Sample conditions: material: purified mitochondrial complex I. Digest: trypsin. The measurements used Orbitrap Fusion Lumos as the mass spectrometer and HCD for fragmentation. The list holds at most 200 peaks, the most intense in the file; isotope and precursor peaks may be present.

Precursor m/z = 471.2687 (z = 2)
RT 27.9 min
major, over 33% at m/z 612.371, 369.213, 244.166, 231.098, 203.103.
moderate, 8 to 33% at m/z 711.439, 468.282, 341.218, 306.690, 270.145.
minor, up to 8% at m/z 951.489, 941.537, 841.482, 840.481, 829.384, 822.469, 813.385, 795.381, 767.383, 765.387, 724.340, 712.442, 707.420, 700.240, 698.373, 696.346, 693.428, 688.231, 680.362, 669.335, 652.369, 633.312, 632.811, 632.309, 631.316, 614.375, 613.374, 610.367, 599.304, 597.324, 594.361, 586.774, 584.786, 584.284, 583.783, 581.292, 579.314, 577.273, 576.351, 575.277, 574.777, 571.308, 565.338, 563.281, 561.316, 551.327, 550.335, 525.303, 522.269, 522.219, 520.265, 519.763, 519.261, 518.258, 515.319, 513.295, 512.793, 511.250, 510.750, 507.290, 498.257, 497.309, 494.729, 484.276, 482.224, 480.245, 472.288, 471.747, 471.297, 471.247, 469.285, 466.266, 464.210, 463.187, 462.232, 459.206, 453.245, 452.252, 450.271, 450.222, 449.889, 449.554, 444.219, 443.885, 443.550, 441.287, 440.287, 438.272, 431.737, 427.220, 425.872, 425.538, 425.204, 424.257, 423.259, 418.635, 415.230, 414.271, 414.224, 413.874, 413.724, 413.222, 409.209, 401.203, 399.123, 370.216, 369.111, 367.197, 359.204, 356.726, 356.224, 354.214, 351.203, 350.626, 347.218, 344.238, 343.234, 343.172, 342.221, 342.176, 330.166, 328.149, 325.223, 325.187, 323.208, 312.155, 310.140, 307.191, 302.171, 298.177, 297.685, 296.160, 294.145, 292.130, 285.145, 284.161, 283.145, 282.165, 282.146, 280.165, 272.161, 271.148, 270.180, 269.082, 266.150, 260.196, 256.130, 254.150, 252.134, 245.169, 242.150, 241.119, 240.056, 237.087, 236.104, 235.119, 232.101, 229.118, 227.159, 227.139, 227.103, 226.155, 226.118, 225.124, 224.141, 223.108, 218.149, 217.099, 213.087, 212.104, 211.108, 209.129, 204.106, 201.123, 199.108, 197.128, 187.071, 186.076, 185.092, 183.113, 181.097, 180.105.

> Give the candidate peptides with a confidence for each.
TEVPTAVPK
Assignment confidence: 0.99

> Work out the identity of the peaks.
181.097 -> PT-H2O internal, 197.128 -> VP internal, 199.108 -> PT internal, 201.123 -> EV-CO internal, 203.103 -> a2, 204.106 -> a2 iso1, 211.108 -> EV-H2O internal, 213.087 -> b2-H2O, 226.155 -> y2-H2O, 227.139 -> y2-NH3, 227.159 -> y2-H2O iso1, 229.118 -> EV internal, 231.098 -> b2, 232.101 -> b2 iso1, 244.166 -> y2, 245.169 -> y2 iso1, 252.134 -> PTA-H2O internal, 254.150 -> TAV-H2O internal, 270.145 -> PTA internal, 271.148 -> PTA internal iso1, 272.161 -> TAV internal, 297.685 -> y6-H2O++, 298.177 -> y6-NH3++, 302.171 -> a3, 306.690 -> y6++, 307.191 -> y6++ iso1, 312.155 -> b3-H2O, 325.223 -> y3-H2O, 330.166 -> b3, 343.234 -> y3, 344.238 -> y3 iso1, 347.218 -> y7-H2O++, 356.224 -> y7++, 356.726 -> y7++ iso1, 369.213 -> VPTA internal, 370.216 -> VPTA internal iso1, 409.209 -> b4-H2O, 414.271 -> y4, 427.220 -> b4, 466.266 -> PTAVP internal, 497.309 -> y5-H2O, 515.319 -> y5, 571.308 -> a6, 581.292 -> b6-H2O, 594.361 -> y6-H2O, 599.304 -> b6, 612.371 -> y6, 613.374 -> y6 iso1, 614.375 -> y6 iso2, 680.362 -> b7-H2O, 693.428 -> y7-H2O, 698.373 -> b7, 711.439 -> y7, 712.442 -> y7 iso1, 822.469 -> y8-H2O, 840.481 -> y8, 841.482 -> y8 iso1

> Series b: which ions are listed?
b2, b3, b4, b6 and b7.